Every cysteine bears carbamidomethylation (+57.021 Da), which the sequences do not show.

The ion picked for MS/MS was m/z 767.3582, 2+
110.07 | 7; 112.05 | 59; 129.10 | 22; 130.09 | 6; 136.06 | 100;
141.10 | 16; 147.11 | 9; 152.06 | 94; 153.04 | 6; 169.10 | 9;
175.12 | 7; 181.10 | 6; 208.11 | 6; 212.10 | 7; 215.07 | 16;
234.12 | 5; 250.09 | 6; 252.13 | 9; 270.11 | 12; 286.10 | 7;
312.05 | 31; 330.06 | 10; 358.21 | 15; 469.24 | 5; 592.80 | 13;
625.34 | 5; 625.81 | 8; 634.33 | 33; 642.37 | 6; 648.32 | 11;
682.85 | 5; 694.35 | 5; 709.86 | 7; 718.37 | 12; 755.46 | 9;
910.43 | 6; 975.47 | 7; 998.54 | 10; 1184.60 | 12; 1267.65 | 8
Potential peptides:
1. APT(+79.97)GENELRQPNK (almost certain, 99%)
Modified residues: phosphorylation on T3
Calculated monoisotopic mass: 1532.6984 Da
Precursor mass error: +2.2 ppm
Bond coverage: 6 of 12
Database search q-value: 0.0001
Species: Neurospora crassa
Interpreted peaks: 634.33 (y11-98^2+); 129.10 (y1-18); 141.10 (a2); 358.21 (y3); 592.80 (y10^2+); 718.37 (precursor-98^2+); 1184.60 (y10); 998.54 (y8); 252.13 (b3-98); 169.10 (b2); 147.11 (y1); 1267.65 (y11-98); 130.09 (y1-17); 642.37 (y5); 682.85 (y12-98^2+); 469.24 (y4-17)

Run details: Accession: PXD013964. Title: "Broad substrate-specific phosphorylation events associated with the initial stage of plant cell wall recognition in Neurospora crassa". Origin (species): Neurospora crassa. The sample: strain: FGSC 2489; genotype: wild type; medium: Vogel's salts, pre-grown on 2% sucrose; treatment: D-xylose; dose: 2 mM; time: 2 minute; extract: IMAC phosphopeptide enrichment. Digest: trypsin. Tandem mass spectra were obtained on Q Exactive.